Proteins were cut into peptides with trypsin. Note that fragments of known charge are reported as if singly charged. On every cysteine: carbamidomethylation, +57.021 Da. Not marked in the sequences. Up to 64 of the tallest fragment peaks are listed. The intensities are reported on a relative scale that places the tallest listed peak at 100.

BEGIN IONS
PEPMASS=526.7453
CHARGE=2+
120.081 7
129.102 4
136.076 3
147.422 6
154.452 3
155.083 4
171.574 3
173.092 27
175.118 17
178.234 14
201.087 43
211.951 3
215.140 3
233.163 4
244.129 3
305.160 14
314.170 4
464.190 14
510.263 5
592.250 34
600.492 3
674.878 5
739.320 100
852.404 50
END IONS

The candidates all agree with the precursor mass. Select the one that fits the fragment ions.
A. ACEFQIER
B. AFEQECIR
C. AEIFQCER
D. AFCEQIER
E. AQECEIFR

Answer: C

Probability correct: 0.99
Assignments: imm. F (120.081) | a2 (173.092) | y1 (175.118) | b2 (201.087) | b3 (314.170) | y3 (464.190) | y4 (592.250) | y5 (739.320) | y6 (852.404)